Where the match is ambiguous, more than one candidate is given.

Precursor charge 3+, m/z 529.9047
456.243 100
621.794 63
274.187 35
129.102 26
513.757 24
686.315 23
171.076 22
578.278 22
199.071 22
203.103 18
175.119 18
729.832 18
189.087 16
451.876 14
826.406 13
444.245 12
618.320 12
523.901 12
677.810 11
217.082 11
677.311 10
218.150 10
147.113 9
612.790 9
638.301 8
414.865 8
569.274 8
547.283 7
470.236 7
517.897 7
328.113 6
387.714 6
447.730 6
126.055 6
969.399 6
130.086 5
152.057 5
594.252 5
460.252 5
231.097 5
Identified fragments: y1 +R (175.119) | y2 +V (274.187) | y4 +GE (460.252) | y5 +S (547.283) | y6 +A (618.320) | y7(2+) +R (387.714) | y8(2+) +H (456.243) | y9(2+) +D (513.757) | y10(2+) +E (578.278) | y11(2+) +S (621.794) | y11(3+) (414.865) | y12(2+) +E (686.315) | y13(2+) +S (729.832) | b2 +ES (217.082) | y8-NH3(2+) (447.730) | y10-H2O(2+) (569.274) | y11-H2O(2+) (612.790) | y12-H2O(2+) (677.311) | b2-H2O (199.071) | b3-H2O (328.113) | a2 (189.087) | prec-H2O(3+) (523.901) | y12-H2O(2+) isotope (677.810)
Call: ESESEDHRASGEVR
Probability correct: 0.99
PTMs: none; Molecular formula: C61H98N22O28; Calculated mass: 1586.6921 Da; Precursor mass error: +0.1 ppm; Protein: DNA-dependent protein kinase catalytic subunit (PRKDC, P78527); Species: Homo sapiens; Order taken from the database: G11-E12

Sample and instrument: This one is from Homo sapiens. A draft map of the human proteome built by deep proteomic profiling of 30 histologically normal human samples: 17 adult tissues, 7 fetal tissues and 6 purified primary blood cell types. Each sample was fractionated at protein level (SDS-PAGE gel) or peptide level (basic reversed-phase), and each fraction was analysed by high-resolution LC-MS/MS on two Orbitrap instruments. The sample: clinical group: histologically normal; time: fetal; material: gut; extract: basic reversed-phase peptide fractionation; method: basic reversed-phase fractionation, LTQ Orbitrap Elite; fraction: 01. Fragment ions were generated by HCD.